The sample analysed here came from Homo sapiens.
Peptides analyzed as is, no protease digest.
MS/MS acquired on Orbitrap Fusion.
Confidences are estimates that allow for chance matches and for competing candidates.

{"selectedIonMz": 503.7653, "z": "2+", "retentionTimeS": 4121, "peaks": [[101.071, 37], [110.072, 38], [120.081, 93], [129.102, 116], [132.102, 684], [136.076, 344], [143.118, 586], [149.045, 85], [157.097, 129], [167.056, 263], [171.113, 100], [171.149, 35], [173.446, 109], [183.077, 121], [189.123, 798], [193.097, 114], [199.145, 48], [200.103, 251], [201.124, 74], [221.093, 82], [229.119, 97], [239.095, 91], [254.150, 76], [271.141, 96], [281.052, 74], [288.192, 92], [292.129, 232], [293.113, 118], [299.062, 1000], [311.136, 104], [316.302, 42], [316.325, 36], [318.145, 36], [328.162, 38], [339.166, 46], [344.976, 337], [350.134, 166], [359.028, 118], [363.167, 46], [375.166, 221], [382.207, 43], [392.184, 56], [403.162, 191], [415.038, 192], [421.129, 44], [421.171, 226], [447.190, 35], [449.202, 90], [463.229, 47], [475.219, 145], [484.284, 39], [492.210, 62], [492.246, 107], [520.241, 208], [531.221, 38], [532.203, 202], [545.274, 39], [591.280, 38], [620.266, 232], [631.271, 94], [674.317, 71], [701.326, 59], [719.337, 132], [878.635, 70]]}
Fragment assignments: 132.10 [y1 +L]; 189.12 [y2 +G]; 288.19 [y3 +V]; 200.10 [b2 +AQ]; 271.14 [b3 +A]; 328.16 [b4 +G]; 620.27 [b6 +YE]; 719.34 [b7 +V]; 171.11 [y2-H2O]; 183.08 [b2-NH3]; 311.14 [b4-NH3]; 701.33 [b7-H2O]; 292.13 [int AGY]; 350.13 [int GYE]; 392.18 [int YEV]; 421.17 [int AGYE]; 449.20 [int GYEV]; 101.07 [immonium Q]; 136.08 [immonium Y]
Best candidate: AQAGYEVVGL
Confidence: secure, 99%
Calculated monoisotopic mass: 1005.5131 Da
Intensity explained: 40%
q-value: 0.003
Protein match: Uroporphyrinogen decarboxylase (UROD, P06132)
Residues: 273-282
Taxon: Homo sapiens
Order taken from the database: A1-Q2, Y5-E6